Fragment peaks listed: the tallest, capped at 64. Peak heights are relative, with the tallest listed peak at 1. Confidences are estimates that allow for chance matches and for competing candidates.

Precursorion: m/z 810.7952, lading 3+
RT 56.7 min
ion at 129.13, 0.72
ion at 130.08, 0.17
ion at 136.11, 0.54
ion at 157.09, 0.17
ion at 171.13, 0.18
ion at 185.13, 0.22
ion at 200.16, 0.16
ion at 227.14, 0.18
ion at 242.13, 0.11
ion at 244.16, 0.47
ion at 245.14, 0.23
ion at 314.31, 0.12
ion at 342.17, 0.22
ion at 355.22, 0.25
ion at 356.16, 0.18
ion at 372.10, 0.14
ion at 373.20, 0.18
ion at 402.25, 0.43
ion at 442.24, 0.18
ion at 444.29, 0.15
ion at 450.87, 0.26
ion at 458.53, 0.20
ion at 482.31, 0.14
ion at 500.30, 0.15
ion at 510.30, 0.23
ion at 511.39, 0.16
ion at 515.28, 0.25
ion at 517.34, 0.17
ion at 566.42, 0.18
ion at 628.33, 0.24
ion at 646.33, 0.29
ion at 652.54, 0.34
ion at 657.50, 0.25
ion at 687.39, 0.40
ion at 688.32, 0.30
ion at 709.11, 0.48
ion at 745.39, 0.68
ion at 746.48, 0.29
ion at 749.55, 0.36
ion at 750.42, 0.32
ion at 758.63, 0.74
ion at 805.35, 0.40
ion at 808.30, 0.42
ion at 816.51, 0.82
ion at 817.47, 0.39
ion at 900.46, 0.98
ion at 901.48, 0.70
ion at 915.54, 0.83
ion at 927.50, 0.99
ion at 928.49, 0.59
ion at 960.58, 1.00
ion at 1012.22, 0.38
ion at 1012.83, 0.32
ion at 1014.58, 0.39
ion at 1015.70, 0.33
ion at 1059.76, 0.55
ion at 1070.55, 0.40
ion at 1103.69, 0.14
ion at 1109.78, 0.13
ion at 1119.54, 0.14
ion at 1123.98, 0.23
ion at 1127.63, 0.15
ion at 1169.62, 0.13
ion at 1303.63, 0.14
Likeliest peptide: IAKESQFLKEELVVAVEDVRK (0.99)
Molecular formula: C109H184N28O34
Share of listed intensity explained: 51%
Neutral mass: 2429.364 Da
Annotation: 402.25 (y_3), 517.34 (y_4), 646.33 (y_5), 745.39 (y_6), 373.20 (y_6²⁺), 816.51 (y_7), 915.54 (y_8), 1014.58 (y_9), 1127.63 (y_10), 1059.76 (y_18²⁺), 1123.98 (y_19²⁺), 185.13 (b_2), 442.24 (b_4), 1303.63 (b_11), 652.54 (b_11²⁺), 709.11 (b_12²⁺), 758.63 (b_13²⁺), 808.30 (b_14²⁺), 129.13 (y_1-H2O), 500.30 (y_4-NH3), 628.33 (y_5-H2O), 900.46 (b_8-NH3), 157.09 (a_2 or b_3²⁺), 749.55 (y_19³⁺ or b_13-H2O²⁺), 746.48 (y_6 isotope), 817.47 (y_7 isotope), 901.48 (b_8-NH3 isotope)

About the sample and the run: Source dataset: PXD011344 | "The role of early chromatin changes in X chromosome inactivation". Sample origin: Mus musculus. Experimental condition: strain: TX1072 female embryonic stem cell line or derived clone; material: embryonic stem cell nuclear extract; extract: anti-FLAG immunoprecipitation, on-bead digest. Proteolysis was carried out with trypsin. MS/MS on Orbitrap Fusion, fragmentation by HCD. Expect fragment mass errors of up to 0.5 m/z.